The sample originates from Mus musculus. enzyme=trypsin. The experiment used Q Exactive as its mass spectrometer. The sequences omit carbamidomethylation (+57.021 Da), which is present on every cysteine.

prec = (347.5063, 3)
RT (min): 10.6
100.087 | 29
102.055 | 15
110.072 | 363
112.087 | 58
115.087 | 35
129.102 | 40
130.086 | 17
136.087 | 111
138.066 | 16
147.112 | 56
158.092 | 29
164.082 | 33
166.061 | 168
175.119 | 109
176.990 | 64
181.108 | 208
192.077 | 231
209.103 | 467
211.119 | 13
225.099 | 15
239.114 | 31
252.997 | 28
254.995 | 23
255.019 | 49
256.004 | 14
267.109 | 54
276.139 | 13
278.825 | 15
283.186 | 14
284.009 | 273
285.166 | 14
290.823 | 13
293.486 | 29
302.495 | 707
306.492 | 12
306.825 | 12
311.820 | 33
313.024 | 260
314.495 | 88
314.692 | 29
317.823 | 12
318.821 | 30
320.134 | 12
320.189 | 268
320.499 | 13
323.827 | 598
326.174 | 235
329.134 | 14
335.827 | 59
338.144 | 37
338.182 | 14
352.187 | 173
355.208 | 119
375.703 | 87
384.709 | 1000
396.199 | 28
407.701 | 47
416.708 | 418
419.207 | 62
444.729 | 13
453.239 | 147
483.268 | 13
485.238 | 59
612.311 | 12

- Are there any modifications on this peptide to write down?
  Yep: oxidation on M8.

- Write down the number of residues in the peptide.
  The peptide is 9 residues long.

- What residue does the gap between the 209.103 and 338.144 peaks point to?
  Observed 129.041, residue mass 129.043, matched to glutamate (E).

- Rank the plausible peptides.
  AHEGARPM(ox)R
Certainty: 0.95

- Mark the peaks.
  y1 +R: 175.119
y3 +PM(ox): 419.207
y6^2 +GAR: 352.187
y7^2 +E: 416.708
y8^2 +H: 485.238
y8^3: 323.827
b2 +AH: 209.103
b3 +E: 338.144
y1-NH3: 158.092
y3-CH4SO: 355.208
y6-CH4SO^2: 320.189
y7-CH4SO^2: 384.709
y7-H2O^2: 407.701
y8-CH4SO^2: 453.239
b3-H2O: 320.134
a2: 181.108
precursor-CH4SO^3: 326.174
int. GAR: 285.166
immonium E: 102.055
immonium H: 110.072
immonium R-NH3: 112.087